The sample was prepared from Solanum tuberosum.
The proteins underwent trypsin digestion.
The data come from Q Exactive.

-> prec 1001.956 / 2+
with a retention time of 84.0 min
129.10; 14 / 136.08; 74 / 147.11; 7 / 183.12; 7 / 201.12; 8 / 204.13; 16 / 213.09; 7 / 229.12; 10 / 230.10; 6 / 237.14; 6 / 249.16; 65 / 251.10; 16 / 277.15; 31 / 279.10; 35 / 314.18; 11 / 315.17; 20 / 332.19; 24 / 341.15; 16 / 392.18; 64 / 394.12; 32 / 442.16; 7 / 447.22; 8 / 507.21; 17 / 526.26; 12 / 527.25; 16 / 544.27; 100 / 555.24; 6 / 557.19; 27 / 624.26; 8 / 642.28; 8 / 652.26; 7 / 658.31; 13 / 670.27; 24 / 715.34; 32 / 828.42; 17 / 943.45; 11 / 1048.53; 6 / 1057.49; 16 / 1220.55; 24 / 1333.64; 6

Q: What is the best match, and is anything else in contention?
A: IYDYDIYNDLGNPDQGK
Confidence in the match: 0.99

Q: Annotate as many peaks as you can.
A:
129.10  y1-H2O
136.08  imm Y
201.12  internal-DI-CO
204.13  y2
229.12  internal-DI
249.16  a2
251.10  internal-YD-CO
277.15  b2
279.10  internal-YD
314.18  y3-H2O
315.17  y3-NH3
332.19  y3
341.15  internal-PDQ
392.18  b3
394.12  internal-DYD
442.16  internal-YDY
447.22  y4
507.21  internal-DYDI
526.26  y5-H2O
527.25  y5-NH3
544.27  y5
555.24  b4
557.19  internal-YDYD
642.28  a5
652.26  b5-H2O
658.31  y6
670.27  b5
715.34  y7
828.42  y8
943.45  y9
1057.49  y10
1220.55  y11
1333.64  y12

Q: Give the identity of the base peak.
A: Identity of m/z 544.27: y5 - the last 5 residues (PDQGK), charge 1+.